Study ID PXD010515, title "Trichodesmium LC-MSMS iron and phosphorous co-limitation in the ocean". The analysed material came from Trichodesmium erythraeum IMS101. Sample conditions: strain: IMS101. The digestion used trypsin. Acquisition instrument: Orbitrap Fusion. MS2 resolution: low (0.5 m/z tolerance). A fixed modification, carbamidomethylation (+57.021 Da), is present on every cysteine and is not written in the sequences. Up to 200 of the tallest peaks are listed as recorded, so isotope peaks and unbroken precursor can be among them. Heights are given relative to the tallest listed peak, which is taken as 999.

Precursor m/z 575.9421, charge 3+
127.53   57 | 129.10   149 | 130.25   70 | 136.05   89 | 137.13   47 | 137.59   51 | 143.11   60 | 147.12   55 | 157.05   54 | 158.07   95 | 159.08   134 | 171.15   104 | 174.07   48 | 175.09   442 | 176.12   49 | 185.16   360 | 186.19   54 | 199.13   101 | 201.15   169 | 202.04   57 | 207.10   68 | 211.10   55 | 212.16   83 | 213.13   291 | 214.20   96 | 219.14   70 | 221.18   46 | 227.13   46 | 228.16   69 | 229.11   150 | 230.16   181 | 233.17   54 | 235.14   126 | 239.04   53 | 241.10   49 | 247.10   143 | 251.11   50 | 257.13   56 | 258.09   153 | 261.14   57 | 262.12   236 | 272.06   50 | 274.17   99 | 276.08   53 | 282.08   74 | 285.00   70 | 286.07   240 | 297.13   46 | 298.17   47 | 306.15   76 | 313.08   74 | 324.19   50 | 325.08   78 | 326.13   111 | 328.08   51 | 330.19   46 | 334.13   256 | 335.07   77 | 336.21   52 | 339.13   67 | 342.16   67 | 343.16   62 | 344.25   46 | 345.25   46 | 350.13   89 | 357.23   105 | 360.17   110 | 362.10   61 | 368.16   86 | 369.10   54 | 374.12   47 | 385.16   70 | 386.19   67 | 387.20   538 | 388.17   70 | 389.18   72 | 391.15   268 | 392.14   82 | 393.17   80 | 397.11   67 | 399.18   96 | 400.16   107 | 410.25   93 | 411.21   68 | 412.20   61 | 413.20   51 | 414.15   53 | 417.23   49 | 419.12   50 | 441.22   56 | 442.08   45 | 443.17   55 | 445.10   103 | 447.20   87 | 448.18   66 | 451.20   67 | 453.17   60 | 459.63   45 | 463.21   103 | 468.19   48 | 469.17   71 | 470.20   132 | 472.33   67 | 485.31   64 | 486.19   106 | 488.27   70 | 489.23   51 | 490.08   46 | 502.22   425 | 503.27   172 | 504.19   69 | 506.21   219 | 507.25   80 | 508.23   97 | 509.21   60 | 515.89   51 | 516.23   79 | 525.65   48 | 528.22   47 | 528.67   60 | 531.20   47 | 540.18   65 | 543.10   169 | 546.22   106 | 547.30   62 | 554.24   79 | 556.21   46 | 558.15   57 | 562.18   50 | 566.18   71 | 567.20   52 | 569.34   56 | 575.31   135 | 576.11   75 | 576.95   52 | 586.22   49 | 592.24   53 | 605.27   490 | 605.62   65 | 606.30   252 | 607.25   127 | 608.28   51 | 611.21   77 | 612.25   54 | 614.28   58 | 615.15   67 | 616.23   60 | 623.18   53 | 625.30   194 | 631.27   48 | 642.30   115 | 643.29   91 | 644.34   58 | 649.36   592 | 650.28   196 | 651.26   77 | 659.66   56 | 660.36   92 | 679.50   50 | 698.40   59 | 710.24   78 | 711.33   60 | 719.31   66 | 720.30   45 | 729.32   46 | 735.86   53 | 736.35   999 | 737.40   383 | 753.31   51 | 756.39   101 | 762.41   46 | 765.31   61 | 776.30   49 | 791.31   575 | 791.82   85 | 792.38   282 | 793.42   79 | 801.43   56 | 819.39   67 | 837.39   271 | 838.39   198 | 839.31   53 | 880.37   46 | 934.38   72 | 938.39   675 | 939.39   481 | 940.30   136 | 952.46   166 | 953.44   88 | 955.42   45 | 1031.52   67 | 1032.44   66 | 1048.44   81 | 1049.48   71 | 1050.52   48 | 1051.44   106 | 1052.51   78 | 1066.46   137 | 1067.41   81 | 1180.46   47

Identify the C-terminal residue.
R, that is, arginine.

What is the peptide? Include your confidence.
  GSMDLGVNDTSFDLVR (prob. 99%)

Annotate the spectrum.
- y1-NH3, 158.07
- y1, 175.09
- b3-H2O, 258.09
- y2, 274.17
- b3, 276.08
- y3, 387.20
- y3 isotope, 388.17
- b4, 391.15
- b4 isotope, 392.14
- b9 2+, 445.10
- b5-H2O, 486.19
- y4, 502.22
- y4 isotope, 503.27
- y5, 649.36
- y5 isotope, 650.28
- b7, 660.36
- y6, 736.35
- y6 isotope, 737.40
- y14 2+, 791.31
- y7, 837.39
- y8, 952.46
- y8 isotope, 953.44
- y9, 1066.46
- y9 isotope, 1067.41

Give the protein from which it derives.
Nitrogenase molybdenum-iron protein beta chain (nifK, O84930), residues 497 to 512.